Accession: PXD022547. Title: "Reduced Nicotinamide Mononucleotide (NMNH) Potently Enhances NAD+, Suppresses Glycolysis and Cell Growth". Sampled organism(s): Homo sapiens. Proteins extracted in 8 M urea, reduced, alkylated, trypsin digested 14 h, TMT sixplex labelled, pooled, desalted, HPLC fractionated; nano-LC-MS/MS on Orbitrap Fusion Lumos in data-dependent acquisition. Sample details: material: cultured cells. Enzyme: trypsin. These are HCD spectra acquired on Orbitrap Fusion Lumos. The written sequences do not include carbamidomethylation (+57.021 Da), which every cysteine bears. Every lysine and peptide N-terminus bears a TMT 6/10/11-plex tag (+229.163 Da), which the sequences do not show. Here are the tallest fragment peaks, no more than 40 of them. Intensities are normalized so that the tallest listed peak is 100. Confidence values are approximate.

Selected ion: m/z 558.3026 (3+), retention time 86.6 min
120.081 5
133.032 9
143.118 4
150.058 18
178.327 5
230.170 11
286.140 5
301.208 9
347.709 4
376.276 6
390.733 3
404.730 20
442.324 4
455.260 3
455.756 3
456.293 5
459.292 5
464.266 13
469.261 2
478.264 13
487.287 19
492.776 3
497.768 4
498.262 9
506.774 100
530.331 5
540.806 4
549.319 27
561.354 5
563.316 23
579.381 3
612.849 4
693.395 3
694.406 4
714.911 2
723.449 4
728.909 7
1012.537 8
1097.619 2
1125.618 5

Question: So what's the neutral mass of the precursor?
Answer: Take the m/z, subtract 1.00728, multiply what remains by 3, and you get 1671.886 Da.

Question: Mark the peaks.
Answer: 150.058 (y1 +M) | 442.324 (b2 +VI) | 579.381 (b3 +H) | 694.406 (b4 +D) | 347.709 (b4++) | 404.730 (b5++ +N) | 478.264 (b6++ +F) | 1012.537 (b7 +G) | 506.774 (b7++) | 1125.618 (b8 +I) | 563.316 (b8++) | 612.849 (b9++ +V) | 469.261 (b6-H2O++) | 497.768 (b7-H2O++) | 498.262 (b7-NH3++) | 286.140 (int VEG) | 120.081 (immonium F) | 230.170 (whole tag)

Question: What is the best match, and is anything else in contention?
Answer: VIHDNFGIVEGLM - 0.99

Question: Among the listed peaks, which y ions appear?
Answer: y1.

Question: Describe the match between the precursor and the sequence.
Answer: m/z (calc) = 558.3025; error = +0.2 ppm.

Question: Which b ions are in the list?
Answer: b2, b3, b4, b5, b6, b7, b8 and b9.